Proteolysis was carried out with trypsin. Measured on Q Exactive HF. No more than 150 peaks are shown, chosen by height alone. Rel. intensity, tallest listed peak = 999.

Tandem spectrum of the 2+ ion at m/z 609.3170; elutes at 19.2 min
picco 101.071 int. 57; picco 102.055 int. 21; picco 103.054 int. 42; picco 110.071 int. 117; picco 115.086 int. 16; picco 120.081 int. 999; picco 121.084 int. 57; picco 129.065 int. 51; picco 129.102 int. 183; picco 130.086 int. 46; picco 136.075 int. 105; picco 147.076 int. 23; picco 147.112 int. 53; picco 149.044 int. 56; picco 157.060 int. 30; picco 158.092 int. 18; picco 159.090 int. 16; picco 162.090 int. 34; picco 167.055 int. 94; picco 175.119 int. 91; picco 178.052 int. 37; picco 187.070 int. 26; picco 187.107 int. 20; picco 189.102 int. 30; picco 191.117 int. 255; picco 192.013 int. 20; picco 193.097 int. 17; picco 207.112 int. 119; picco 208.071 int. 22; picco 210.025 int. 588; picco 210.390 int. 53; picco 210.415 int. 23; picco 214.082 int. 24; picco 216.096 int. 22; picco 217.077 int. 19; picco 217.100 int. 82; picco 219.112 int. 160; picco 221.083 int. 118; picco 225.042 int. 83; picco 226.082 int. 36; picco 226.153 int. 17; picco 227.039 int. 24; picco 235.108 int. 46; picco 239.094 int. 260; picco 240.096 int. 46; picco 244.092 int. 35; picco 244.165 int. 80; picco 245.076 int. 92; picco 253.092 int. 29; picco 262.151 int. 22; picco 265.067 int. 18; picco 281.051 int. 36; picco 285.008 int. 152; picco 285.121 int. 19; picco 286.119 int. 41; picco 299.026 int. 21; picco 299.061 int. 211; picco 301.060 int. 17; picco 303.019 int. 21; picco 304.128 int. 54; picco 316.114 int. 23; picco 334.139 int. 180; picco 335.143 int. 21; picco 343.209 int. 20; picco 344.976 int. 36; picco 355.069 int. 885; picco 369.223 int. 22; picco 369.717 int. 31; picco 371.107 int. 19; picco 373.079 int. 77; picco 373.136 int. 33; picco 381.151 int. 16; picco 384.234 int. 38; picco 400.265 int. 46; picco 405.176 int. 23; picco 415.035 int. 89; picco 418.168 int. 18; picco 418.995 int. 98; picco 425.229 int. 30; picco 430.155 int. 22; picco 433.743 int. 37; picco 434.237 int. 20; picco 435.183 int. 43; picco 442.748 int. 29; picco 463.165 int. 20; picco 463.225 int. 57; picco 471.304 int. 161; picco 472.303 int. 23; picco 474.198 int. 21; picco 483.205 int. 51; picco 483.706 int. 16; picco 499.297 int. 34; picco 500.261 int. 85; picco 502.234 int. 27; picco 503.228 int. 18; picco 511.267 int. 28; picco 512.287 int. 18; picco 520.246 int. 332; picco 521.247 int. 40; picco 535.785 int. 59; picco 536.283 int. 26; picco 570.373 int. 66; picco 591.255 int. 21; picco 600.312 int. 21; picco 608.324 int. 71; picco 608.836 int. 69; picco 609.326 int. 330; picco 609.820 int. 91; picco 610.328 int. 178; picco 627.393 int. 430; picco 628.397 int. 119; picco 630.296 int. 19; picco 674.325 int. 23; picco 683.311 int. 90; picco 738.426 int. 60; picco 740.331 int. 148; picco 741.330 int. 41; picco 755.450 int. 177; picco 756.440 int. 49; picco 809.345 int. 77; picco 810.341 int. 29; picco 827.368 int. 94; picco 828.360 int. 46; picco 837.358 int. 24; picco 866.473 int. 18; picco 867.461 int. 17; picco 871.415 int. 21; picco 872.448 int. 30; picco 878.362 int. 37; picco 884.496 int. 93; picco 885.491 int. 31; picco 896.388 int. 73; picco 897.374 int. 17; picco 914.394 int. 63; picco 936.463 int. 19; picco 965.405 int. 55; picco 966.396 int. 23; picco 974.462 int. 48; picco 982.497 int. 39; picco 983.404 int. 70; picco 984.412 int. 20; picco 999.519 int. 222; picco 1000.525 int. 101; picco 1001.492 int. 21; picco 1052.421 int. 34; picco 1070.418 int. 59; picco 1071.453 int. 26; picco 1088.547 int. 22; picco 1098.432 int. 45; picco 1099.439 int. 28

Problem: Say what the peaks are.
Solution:
| m/z | ion |
|---|---|
| 147.112 | y1 +K |
| 244.165 | y2 +P |
| 400.265 | y3 +R |
| 471.304 | y4 +A |
| 570.373 | y5 +V |
| 627.393 | y6 +G |
| 755.450 | y7 +Q |
| 884.496 | y8 +E |
| 442.748 | y8^2+ |
| 999.519 | y9 +D |
| 500.261 | y9^2+ |
| 535.785 | y10^2+ +A |
| 219.112 | b2 +FA |
| 334.139 | b3 +D |
| 974.462 | b9 |
| 129.102 | y1-H2O |
| 130.086 | y1-NH3 |
| 226.153 | y2-H2O |
| 738.426 | y7-NH3 |
| 369.717 | y7-NH3^2+ |
| 866.473 | y8-H2O |
| 867.461 | y8-NH3 |
| 433.743 | y8-H2O^2+ |
| 434.237 | y8-NH3^2+ |
| 982.497 | y9-NH3 |
| 191.117 | a2 |
| 600.312 | precursor-H2O^2+ |
| 316.114 | internal ADE |
| 373.136 | internal DEQ |
| 384.234 | internal GVAR |
| 430.155 | internal DEQG |
| 101.071 | imm(Q) |
| 102.055 | imm(E) |
| 120.081 | imm(F) |
| 121.084 | imm(F) isotope |
| 335.143 | b3 isotope |
| 472.303 | y4 isotope |
| 536.283 | y10^2+ isotope |
| 628.397 | y6 isotope |
| 1000.525 | y9 isotope |

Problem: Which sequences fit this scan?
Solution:
* FADEQGVARPK (confidence 99%)

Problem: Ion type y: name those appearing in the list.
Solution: y1, y2, y3, y4, y5, y6, y7, y8, y9 and y10.